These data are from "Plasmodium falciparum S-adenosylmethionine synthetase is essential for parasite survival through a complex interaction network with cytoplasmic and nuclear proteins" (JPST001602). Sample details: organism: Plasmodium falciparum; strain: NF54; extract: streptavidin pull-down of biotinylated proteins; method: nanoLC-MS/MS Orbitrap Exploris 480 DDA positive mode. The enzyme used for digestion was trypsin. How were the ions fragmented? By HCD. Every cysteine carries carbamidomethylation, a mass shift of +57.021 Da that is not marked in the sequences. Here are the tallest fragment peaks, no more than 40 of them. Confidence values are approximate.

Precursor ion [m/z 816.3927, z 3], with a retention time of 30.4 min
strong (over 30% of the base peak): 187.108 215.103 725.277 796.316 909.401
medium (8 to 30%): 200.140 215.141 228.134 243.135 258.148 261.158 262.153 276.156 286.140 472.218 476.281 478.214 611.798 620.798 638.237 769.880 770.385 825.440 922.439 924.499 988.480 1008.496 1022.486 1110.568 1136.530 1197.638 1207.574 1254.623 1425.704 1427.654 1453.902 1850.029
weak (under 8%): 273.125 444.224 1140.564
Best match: DVAWKPNLDNSANIIASCSDEK, probability 99%
Calculated mass: 2446.1435 Da
Mass error: +5.2 ppm
Explained intensity: 78%
Bond coverage: 13 of 21
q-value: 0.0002
Precursor neutral mass: 2446.156 Da
Residues whose order the peaks leave open: D1-V2, K5-L8, D9-S11, S19-D20, E21-K22
Ion assignments: 276.156 (y2 +EK); 478.214 (y4 +SD); 638.237 (y5 +C); 725.277 (y6 +S); 796.316 (y7 +A); 909.401 (y8 +I); 1022.486 (y9 +I); 1136.530 (y10 +N); 1207.574 (y11 +A); 988.480 (y18^2); 215.103 (b2 +DV); 286.140 (b3 +A); 472.218 (b4 +W); 924.499 (b8); 620.798 (b11^2 +DNS); 769.880 (b14^2 +ANI); 611.798 (b11-H2O^2); 187.108 (a2); 258.148 (a3); 444.224 (a4); 200.140 (NL-CO internal); 228.134 (NL internal); 770.385 (b14^2 M+1)